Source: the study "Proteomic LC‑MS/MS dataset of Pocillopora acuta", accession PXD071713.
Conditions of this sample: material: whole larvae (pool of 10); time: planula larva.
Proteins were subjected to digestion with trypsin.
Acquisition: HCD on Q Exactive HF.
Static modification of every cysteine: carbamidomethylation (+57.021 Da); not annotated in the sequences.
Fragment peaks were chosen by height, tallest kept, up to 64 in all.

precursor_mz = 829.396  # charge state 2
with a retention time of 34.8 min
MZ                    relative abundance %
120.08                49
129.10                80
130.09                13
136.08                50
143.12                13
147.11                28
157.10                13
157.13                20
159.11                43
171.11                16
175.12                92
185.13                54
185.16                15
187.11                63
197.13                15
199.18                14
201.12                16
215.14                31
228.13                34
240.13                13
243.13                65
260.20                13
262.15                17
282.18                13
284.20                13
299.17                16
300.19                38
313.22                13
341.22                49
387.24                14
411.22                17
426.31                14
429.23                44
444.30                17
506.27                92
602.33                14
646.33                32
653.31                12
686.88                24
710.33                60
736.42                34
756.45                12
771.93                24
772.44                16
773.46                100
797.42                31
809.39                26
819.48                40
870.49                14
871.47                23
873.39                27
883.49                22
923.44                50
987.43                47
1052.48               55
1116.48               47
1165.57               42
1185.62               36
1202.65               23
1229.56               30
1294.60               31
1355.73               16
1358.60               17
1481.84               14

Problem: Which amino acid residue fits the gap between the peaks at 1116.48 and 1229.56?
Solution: The distance between the peaks is 113.08, which fits the residue mass of leucine or isoleucine (L/I), 113.08.

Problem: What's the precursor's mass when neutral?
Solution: Mass (neutral) 1656.777 Da, computed as (m/z − 1.00728) × 2.

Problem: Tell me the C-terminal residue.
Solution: Arginine, symbol R.

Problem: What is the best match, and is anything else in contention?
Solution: SVIELENYGM[Oxidation]PFSR
Conf.: 99%

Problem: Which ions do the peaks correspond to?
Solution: imm. F 120.08 | imm. Y 136.08 | a2 159.11 | y1 175.12 | b2 187.11 | y2 262.15 | b3-H2O 282.18 | b3 300.19 | b4-H2O 411.22 | b4 429.23 | y4 506.27 | y6-CH4SO 646.33 | y5 653.31 | y6 710.33 | y7-CH4SO 809.39 | y7 873.39 | y8-CH4SO 923.44 | y8 987.43 | y9-CH4SO 1052.48 | y9 1116.48 | y10-CH4SO 1165.57 | y10 1229.56 | y11-CH4SO 1294.60 | y11 1358.60

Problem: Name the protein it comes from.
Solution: Succinate dehydrogenase [ubiquinone] flavoprotein subunit, mitochondrial (PMEA_00020687, A0AAU9XDG7, Pocillopora meandrina), residues 575 to 588.